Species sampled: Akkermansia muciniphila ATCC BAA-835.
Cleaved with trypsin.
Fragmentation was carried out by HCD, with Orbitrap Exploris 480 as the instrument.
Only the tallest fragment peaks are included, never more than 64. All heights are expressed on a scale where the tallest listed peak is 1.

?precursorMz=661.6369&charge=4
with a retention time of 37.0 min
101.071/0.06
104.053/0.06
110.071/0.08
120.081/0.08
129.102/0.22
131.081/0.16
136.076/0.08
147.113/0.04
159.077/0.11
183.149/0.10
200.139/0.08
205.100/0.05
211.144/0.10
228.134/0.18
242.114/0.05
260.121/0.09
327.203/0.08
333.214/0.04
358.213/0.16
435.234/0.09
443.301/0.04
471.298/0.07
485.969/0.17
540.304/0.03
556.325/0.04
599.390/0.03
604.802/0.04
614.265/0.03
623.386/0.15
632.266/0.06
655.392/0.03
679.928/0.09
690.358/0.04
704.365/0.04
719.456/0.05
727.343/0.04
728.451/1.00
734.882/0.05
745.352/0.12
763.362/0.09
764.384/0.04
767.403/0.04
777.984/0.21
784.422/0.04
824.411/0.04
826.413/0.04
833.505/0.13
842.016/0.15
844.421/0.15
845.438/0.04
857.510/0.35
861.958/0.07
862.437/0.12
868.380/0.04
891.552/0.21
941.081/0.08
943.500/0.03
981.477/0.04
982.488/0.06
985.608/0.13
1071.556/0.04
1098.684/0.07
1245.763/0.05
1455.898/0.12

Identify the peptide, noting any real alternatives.
#1 SATMTTGLVVQVPLFIKPGEKISVK	firm, 99%

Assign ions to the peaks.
{"101.071": "Q immonium", "104.053": "M immonium", "120.081": "F immonium", "129.102": "y1-H2O", "131.081": "a2", "147.113": "y1", "159.077": "b2", "183.149": "internal PL-CO", "200.139": "internal VQ-CO", "211.144": "internal PL", "228.134": "internal VQ", "242.114": "b3-H2O", "260.121": "b3", "327.203": "internal VVQ", "333.214": "y3", "358.213": "internal PLF", "471.298": "internal PLFI", "485.969": "y13(3+)", "599.390": "internal PLFIK", "623.386": "y11(2+)", "632.266": "b7-H2O", "679.928": "y12(2+)", "719.456": "y13-H2O(2+)", "728.451": "y13(2+)", "745.352": "b8-H2O", "763.362": "b8", "777.984": "y14(2+)", "833.505": "y15-NH3(2+)", "842.016": "y15(2+)", "844.421": "b9-H2O", "857.510": "y8", "862.437": "b9", "891.552": "y16(2+)", "941.081": "y17(2+)", "943.500": "b10-H2O", "985.608": "y9", "1071.556": "b11-H2O", "1098.684": "y10", "1245.763": "y11", "1455.898": "y13"}